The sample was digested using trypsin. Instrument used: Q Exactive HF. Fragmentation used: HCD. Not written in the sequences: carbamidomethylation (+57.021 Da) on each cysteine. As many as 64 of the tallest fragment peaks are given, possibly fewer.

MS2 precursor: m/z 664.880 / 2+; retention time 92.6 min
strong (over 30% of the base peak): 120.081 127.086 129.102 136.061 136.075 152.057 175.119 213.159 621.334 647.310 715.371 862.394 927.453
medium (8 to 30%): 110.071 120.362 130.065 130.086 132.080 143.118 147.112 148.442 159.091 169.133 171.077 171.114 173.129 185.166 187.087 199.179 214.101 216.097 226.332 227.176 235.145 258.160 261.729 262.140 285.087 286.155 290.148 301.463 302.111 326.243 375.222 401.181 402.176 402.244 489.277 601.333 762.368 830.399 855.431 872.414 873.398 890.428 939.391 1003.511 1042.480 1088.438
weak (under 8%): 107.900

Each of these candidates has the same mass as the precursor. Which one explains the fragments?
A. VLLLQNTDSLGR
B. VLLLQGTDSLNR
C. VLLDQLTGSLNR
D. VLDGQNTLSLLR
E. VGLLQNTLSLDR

B - VLLLQGTDSLNR. b and y ions that find a matching peak: 6 for A, 8 for B, 6 for C, 2 for D and 2 for E.

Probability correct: 99%
Ions assigned: 175.12 [y1] | 185.17 [a2] | 213.16 [b2] | 326.24 [b3] | 402.24 [y3] | 489.28 [y4] | 762.37 [y7] | 872.41 [y8-18] | 873.40 [y8-17] | 890.43 [y8] | 1003.51 [y9]